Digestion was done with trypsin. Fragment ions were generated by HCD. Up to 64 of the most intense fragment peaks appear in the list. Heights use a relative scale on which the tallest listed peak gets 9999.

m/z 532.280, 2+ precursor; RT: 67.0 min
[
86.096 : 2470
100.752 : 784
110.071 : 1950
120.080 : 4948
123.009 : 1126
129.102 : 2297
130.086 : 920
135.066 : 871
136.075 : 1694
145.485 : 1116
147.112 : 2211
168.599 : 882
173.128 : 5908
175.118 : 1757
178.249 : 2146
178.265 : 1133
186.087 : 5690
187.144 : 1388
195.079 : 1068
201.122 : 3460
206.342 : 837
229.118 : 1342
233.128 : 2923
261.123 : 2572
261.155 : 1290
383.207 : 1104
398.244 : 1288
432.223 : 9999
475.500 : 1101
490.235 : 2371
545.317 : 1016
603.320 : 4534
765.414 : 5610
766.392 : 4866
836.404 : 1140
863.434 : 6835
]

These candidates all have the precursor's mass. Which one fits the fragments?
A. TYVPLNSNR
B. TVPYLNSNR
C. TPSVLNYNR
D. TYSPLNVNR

Chosen: B (TVPYLNSNR). The b and y ions that match come to 3 for A, 6 for B, 1 for C and 1 for D.

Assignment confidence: 99%
Ion assignments: 86.096 immonium L/I, 136.075 immonium Y, 173.128 a2, 175.118 y1, 201.122 b2, 233.128 internal-PY-CO, 261.123 internal-PY, 432.223 y7 2+, 490.235 y4, 603.320 y5, 863.434 y7